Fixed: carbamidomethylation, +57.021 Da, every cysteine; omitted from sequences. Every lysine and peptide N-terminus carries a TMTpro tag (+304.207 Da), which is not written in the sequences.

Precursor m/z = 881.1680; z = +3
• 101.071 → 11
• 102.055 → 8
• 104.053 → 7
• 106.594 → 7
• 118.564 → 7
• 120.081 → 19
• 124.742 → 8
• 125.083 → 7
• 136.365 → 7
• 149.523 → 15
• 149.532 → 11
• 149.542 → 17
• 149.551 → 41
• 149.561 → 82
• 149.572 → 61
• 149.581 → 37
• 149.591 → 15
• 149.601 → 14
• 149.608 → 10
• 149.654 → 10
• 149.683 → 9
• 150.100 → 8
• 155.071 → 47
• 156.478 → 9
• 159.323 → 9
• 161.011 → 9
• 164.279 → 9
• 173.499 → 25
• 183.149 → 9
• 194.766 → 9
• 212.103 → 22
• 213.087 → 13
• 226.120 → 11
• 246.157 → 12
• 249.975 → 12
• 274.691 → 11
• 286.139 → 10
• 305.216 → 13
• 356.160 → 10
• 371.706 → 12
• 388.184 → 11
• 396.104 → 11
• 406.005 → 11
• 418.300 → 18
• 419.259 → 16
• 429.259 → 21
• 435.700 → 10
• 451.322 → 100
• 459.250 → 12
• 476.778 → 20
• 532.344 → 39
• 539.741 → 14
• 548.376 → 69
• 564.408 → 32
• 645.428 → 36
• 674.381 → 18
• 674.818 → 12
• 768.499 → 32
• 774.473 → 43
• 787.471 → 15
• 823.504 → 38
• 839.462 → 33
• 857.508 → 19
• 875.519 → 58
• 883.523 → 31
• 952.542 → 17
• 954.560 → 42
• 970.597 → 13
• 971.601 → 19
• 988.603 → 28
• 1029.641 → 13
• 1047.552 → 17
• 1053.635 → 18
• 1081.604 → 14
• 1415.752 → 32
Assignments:
m/z 451.322: y1 +K
m/z 564.408: y2 +L
m/z 768.499: y4 +GF
m/z 883.523: y5 +N(deam)
m/z 954.560: y6 +A
m/z 1053.635: y7 +V
m/z 419.259: b1 +N
m/z 532.344: b2 +L
m/z 645.428: b3 +I
m/z 774.473: b4 +E
m/z 875.519: b5 +T
m/z 988.603: b6 +I
m/z 857.508: b5-18
m/z 970.597: b6-18
m/z 286.139: int VAN(deam)
m/z 101.071: Q immonium
m/z 102.055: E immonium
m/z 120.081: F immonium
m/z 305.216: tag ion
Possible sequences:
#1 NLIETIQTNGSLVAN(deam)GFLK	90%
Monoisotopic mass: 2640.4984 Da
Backbone bonds with an ion: 12 of 18
From protein: Trifunctional purine biosynthetic protein adenosine-3 (Gart, Q64737)
Species: Mus musculus
Neutral mass: 2640.482 Da

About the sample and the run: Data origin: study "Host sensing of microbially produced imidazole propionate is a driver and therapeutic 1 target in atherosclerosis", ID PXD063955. Sample organism: Mus musculus. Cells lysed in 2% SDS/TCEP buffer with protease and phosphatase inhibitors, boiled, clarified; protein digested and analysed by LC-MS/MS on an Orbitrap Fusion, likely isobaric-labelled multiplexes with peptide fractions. Digestion of the proteins employed trypsin. How were the spectra acquired? On Orbitrap Fusion, using HCD.